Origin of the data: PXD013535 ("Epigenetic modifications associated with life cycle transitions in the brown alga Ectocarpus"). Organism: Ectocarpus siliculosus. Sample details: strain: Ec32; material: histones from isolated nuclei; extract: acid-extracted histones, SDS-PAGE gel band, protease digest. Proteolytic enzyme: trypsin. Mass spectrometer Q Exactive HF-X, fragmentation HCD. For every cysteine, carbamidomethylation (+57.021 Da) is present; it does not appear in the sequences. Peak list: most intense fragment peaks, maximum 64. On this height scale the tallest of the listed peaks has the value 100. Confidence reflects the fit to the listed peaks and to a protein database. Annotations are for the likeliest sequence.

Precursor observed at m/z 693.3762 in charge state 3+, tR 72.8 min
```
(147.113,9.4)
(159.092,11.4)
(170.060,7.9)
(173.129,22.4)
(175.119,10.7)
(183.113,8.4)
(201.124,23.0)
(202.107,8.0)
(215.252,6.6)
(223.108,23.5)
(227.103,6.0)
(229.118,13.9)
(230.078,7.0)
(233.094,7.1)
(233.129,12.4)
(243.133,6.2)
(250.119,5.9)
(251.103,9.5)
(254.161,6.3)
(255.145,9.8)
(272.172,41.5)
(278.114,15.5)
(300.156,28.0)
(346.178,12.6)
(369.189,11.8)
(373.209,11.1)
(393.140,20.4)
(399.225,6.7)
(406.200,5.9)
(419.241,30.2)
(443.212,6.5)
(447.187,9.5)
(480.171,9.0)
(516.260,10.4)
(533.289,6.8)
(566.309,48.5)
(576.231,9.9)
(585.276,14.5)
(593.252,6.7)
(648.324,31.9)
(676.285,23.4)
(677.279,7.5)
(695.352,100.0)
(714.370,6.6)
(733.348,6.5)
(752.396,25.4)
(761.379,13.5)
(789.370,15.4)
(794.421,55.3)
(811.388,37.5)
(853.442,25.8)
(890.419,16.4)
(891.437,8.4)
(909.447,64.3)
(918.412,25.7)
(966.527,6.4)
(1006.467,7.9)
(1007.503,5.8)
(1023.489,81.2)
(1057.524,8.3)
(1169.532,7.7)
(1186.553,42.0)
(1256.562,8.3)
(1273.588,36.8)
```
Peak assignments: {"147.113": "y(1)", "752.396": "y(7)", "853.442": "y(8)", "966.527": "y(9)", "229.118": "b(2)", "300.156": "b(3)", "201.124": "a(2)"}
Leading candidate: IDALVAGVGTGGTLTGSGQYLK
Chance of being right: 90%
Mods: none
Precursor mass error: +0.6 ppm
Explained intensity: 11%
Cleavages seen: 6 of 21
From protein: Cysteine synthase (CYS, D7G5F6)
Measured neutral mass: 2077.107 Da
Residues the ladder does not order: I1-D2, L4-T13, G16-L21
Probably co-isolated: LSYNDVEFFPR/2 at m/z 693.84, with y(1) 175.119, y(2) 272.172, y(3) 419.241, y(4) 566.309, y(5) 695.352, y(6) 794.421, y(7) 909.447, y(8) 1023.489, y(9) 1186.553, y(10) 1273.588